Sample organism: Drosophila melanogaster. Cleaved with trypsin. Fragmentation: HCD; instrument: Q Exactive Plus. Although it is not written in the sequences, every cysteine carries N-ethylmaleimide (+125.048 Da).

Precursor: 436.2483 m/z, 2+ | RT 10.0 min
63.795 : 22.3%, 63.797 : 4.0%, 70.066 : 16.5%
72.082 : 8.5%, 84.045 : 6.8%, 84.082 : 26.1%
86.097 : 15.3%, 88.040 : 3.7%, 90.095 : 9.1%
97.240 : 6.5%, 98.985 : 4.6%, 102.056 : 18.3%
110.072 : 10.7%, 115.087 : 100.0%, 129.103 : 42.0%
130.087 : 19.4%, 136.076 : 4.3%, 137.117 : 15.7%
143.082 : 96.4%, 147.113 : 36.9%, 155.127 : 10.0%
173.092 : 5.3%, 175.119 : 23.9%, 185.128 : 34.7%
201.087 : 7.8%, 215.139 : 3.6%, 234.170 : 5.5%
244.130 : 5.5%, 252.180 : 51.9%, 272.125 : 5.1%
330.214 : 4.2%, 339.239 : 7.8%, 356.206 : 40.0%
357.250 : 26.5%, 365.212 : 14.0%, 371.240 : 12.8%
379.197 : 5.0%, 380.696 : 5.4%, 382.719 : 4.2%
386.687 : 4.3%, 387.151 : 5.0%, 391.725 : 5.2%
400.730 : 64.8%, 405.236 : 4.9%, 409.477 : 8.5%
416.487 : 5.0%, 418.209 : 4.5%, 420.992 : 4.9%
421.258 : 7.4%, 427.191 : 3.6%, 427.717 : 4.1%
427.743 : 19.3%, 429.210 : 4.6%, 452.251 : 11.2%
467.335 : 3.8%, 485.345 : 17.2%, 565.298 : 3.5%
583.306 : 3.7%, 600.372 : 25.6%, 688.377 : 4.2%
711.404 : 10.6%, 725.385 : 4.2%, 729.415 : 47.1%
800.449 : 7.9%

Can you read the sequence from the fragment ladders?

The precursor appears at m/z 436.2483 with charge 2+; its neutral mass is 870.482 Da.

The y series goes from the C-terminus, and its starting value is water plus a proton (19.018):
y1 147.113: +128.095 = K
y3 357.250: +210.137 = a gap that may be L/I + P (this step gives no order)
y4 485.345: +128.095 = K
y5 600.372: +115.027 = D
y6 729.415: +129.043 = E
y7 800.449: +71.034 = A
From the final y ion to the full peptide (MH+): 71.04 = A

b series read N-terminus first; origin at a proton (1.007):
b2 143.082: +142.075 = maybe A + A
b3 272.125: +129.043 = E
b4 387.151: +115.026 = D
b(n) 725.385: +338.234 = a stretch that the mass alone does not identify
MH+ less water exceeds the last b ion by 128.09, corresponding to K

The steps fix AAEDK[210.137 Da]K, where a mass stands for residues that they leave open.

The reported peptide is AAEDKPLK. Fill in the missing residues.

PL accounts for the 210.137 gap (calc. 210.137).
The whole peptide comes to 870.481 Da, against 870.482 measured.

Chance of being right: 99%
Peaks accounted for: y1 147.113 | y3 357.250 | y4 485.345 | y5 600.372 | y6 729.415 | y6 2+ 365.212 | y7 800.449 | y7 2+ 400.730 | b2 143.082 | b3 272.125 | b4 387.151 | b7 725.385 | y1-H2O 129.103 | y1-NH3 130.087 | y3-H2O 339.239 | y4-H2O 467.335 | y6-H2O 711.404 | y6-H2O 2+ 356.206 | y7-H2O 2+ 391.725 | a2 115.087 | a3 244.130 | internal AE-CO 173.092 | internal AE 201.087 | imm. P 70.066 | imm. E-H2O 84.045 | imm. K-NH3 84.082 | imm. L/I 86.097 | imm. D 88.040 | imm. E 102.056